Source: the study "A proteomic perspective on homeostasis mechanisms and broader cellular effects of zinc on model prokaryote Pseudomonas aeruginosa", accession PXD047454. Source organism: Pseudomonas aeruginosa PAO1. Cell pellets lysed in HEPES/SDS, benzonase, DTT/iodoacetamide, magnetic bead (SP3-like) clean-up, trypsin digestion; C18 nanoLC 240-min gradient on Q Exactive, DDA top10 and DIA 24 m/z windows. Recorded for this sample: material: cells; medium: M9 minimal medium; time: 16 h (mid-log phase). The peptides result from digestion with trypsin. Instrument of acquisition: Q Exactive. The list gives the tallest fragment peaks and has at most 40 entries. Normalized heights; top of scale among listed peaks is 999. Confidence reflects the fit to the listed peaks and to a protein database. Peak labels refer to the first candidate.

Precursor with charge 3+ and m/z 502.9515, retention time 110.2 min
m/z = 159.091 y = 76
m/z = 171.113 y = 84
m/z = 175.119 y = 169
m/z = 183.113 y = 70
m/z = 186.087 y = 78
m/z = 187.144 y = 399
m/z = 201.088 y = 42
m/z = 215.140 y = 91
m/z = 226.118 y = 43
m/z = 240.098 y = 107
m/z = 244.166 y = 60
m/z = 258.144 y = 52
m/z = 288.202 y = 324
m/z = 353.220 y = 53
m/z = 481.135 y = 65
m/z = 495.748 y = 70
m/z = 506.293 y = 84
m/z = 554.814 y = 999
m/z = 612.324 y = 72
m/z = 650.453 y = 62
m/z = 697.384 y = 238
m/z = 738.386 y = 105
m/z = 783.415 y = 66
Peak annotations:
175.119: y1
506.293: y9(2+)
554.814: y10(2+)
612.324: y11(2+)
697.384: y13(2+)
171.113: b2
201.088: internal-AE
226.118: internal-PQ
Interpretation: LGLDPQALAAERPR (very likely, 90%)
Modifications: none
Explained intensity: 51%
Source protein: Probable cation-transporting P-type ATPase (PA1429, Q9I3R5)
Species: Pseudomonas aeruginosa
Neutral mass: 1505.833 Da